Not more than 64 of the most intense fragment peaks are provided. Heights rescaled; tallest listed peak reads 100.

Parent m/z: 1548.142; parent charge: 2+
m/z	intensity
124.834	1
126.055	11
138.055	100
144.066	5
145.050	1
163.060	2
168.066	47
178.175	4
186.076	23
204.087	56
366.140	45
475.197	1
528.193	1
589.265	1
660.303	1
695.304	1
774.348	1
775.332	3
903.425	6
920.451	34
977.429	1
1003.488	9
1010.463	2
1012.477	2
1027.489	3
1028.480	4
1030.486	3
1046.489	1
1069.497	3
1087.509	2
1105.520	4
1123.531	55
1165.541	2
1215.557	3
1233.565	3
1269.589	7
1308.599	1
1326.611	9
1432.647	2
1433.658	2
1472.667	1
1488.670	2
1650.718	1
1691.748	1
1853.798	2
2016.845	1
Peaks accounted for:
b5: 589.265
b6 +A: 660.303
b7 +N: 774.348
y4-17: 475.197
oxonium HexNAc fragment: 138.055
oxonium HexNAc fragment: 144.066
oxonium HexNAc-2H2O: 168.066
oxonium HexNAc-H2O: 186.076
oxonium HexNAc: 204.087
oxonium HexHexNAc: 366.140
oxonium Hex2HexNAc: 528.193
Y0: 920.451
Y1: 1123.531
Y1+Fuc: 1269.589
Y2: 1326.611
Y2+Fuc: 1472.667
Y3: 1488.670
Y4: 1650.718
Suggested sequence: LSVEC[+57.0215]ANK, glycosylated (about 2175 Da of glycan, composition uncertain)
Estimated probability: 0.90
Observed mass: 3094.269 Da

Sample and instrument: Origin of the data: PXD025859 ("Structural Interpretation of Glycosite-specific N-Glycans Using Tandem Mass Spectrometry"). Sample details: organism: Mus musculus; material: brain; treatment: sialidase. Digestion: trypsin. For these measurements the instrument was Orbitrap Fusion Lumos and fragmentation was done by HCD.